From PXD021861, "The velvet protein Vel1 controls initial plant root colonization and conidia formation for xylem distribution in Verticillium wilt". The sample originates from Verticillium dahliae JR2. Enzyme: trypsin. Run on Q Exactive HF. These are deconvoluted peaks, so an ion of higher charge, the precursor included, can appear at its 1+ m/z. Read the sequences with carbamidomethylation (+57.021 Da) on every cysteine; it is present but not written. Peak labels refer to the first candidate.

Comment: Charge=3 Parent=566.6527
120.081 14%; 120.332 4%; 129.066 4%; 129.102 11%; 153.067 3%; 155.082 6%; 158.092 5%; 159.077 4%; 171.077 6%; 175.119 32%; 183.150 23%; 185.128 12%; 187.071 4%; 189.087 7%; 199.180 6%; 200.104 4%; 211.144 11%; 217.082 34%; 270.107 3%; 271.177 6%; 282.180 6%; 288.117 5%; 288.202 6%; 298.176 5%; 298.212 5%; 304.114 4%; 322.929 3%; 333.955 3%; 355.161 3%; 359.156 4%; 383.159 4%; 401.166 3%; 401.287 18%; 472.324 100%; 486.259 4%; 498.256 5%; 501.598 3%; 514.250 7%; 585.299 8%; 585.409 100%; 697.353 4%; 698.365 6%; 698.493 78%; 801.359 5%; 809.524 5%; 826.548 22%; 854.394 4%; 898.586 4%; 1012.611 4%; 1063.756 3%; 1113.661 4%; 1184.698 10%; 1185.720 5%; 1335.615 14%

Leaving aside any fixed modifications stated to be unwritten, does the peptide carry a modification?
No, nothing to report.

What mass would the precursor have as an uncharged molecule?
(m/z − 1.00728) × 3 = 1696.936 Da.

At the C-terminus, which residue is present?
Arginine, written R.

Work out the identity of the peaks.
{"175.12": "y1+", "288.20": "y2+", "401.29": "y3+", "472.32": "y4+", "585.41": "y5+", "698.49": "y6+", "826.55": "y7+", "1012.61": "y9+", "1113.66": "y10+", "1184.70": "y11+", "217.08": "b2+", "304.11": "b3+", "401.17": "b4+", "514.25": "b5+", "801.36": "b8+", "158.09": "y1-NH3+", "271.18": "y2-NH3+", "809.52": "y7-NH3+", "383.16": "b4-H2O+", "854.39": "b9-H2O+", "189.09": "a2+", "486.26": "a5+", "159.08": "internal DA-CO", "183.15": "internal PI-CO", "185.13": "internal IA", "187.07": "internal DA", "200.10": "internal AQ", "211.14": "internal PI", "270.11": "internal ATD-H2O", "282.18": "internal PIA", "288.12": "internal ATD", "298.18": "internal SPI", "298.21": "internal LIA", "359.16": "internal ATDA", "498.26": "internal PIATD"}

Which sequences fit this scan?
  TDSPIATDAQLIALLR | almost certain, 99%

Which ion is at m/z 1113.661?
That's y10+ at m/z 1113.661, in other words the last 10 residues (TDAQLIALLR), charge 1+.

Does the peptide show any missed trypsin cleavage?
No missed sites.

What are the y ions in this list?
y1, y2, y3, y4, y5, y6, y7, y9, y10 and y11.